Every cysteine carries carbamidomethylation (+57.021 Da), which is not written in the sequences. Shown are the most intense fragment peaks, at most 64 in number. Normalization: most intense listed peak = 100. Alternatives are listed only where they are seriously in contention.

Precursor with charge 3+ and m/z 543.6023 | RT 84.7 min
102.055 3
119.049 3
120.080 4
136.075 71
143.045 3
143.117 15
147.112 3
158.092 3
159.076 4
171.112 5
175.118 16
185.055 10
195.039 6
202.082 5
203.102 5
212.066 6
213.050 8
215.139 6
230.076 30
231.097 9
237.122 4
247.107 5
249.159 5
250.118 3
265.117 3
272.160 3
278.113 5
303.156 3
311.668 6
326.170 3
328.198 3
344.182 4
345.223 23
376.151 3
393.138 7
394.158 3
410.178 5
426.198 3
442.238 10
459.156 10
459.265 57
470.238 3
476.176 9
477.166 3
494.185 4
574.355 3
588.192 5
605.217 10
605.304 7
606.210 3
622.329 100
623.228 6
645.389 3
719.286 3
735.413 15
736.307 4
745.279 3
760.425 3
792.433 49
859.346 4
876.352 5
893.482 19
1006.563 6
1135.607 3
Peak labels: 622.329 y5 | 136.075 imm(Y) | 459.265 y4 | 792.433 y7 | 230.076 b2 | 345.223 y3 | 893.482 y8 | 175.118 y1 | 143.117 internal GL-28 | 735.413 y6 | 605.217 b5-18 | 442.238 y4-17 | 231.097 internal TE | 476.176 b4-18 | 213.050 b2-17 | 393.138 b3 | 605.304 y5-17 | 215.139 internal LT | 311.668 y5^2 | 1006.563 y9 | 212.066 b2-18 | 623.228 b5 | 278.113 internal NY | 202.082 a2 | 171.112 internal GL | 247.107 internal YT-18 | 203.102 internal TE-28 | 237.122 internal YT-28 | 159.076 internal TG | 344.182 internal TEL | 494.185 b4 | 736.307 b6 | 376.151 internal YTE-18 | 328.198 y3-17 | 265.117 internal YT | 102.055 imm(E) | 303.156 y5-17^2 | 158.092 y1-17 | 272.160 internal LTG | 394.158 internal YTE | 719.286 b6-17 | 326.170 internal TEL-18 | 250.118 internal NY-28 | 1135.607 y10
Putative peptide: DNYTELTGLYNGLR
Estimated confidence: secure, 99%
Modifications: none
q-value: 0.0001
Source protein: Glutathione peroxidase (AXG93_146s1130, A0A176W7S3)
Species: Marchantia polymorpha
Residues the ladder does not order: D1-N2, G12-L13

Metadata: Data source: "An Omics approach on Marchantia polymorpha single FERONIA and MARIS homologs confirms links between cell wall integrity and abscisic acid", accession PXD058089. Sampled organism(s): Marchantia polymorpha. Sample conditions: run type: fraction series; material: thallus with rhizoids; pooled conditions: Tak-1, Tak-2, Mpfer-1, Mpmri-1; extract: strong cation exchange fractionation; fraction: SCX fraction 6. The digest was prepared with trypsin. Mass spectrometer: Q Exactive Plus. Fragmentation method: HCD.